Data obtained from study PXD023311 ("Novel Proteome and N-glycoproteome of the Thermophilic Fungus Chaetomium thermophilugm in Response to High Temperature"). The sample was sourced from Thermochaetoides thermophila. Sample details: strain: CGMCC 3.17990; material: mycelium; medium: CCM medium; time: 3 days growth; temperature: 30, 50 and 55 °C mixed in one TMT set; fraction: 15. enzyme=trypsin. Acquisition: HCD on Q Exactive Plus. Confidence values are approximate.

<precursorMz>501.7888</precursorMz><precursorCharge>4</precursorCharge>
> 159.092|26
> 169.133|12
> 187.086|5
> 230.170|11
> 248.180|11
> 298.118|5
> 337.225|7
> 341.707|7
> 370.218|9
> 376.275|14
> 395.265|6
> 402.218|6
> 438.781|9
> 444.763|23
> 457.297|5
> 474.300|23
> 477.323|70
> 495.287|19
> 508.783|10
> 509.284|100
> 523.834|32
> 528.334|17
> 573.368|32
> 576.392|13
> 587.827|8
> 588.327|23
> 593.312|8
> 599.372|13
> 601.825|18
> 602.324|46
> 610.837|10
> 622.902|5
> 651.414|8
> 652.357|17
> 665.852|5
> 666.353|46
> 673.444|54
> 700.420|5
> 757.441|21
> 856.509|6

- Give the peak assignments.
  376.275: y1+ +K(+229.16); 477.323: y2+ +T; 576.392: y3+ +V; 673.444: y4+ +P; 337.225: y4++; 402.218: b2+ +(+229.16)-GD; 444.763: b4++ +EK(+229.16); 509.284: b5++ +E; 602.324: b6++ +W; 666.353: b7++ +Q; 593.312: b6-H2O++; 159.092: imm(W); 230.170: intact tag

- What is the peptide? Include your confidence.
  (+229.16)-GDEK(+229.16)EWQPVTK(+229.16) 0.99

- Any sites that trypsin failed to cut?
  Yes, 1: after K4.

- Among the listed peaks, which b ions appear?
  b2, b4, b5, b6 and b7.